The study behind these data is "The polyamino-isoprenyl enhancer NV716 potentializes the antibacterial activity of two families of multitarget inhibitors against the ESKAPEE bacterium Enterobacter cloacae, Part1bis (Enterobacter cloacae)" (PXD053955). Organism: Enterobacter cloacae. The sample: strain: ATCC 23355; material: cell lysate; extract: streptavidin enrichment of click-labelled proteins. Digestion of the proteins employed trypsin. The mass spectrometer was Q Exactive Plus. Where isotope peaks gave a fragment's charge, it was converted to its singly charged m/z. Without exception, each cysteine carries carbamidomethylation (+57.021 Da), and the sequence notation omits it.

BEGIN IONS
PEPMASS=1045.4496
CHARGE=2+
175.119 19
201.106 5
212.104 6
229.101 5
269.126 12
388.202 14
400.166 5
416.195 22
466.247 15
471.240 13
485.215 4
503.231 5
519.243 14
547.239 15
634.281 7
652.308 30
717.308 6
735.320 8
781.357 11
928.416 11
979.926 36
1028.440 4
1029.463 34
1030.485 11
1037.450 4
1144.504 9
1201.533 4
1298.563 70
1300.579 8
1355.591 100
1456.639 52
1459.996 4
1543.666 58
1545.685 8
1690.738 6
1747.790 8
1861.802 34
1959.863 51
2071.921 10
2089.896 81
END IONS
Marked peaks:
mz,ion
175.119,y1
466.247,y3
652.308,y5
781.357,y6
928.416,y7
1029.463,y8
1144.504,y9
1201.533,y10
1298.563,y11
1355.591,y12
1456.639,y13
1543.666,y14
1690.738,y15
1747.790,y16
1861.802,y18
979.926,y19^2
229.101,b2
400.166,b5
547.239,b6
735.320,b8
717.308,b8-H2O
201.106,a2
519.243,a6
2089.896,p
212.104,internal PGG
269.126,internal PGGG
416.195,internal PGGGF
Shortlist:
1. MPGGGFSTGPGDTFEGEYQR (0.99)
Modifications: none
Chemical formula: C90H128N24O32S
Theoretical neutral mass: 2088.8847 Da
Backbone bonds with an ion: 16 of 19
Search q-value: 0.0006
Measured neutral mass: 2088.885 Da
Residues whose order the peaks leave open: G16-E17, Y18-Q19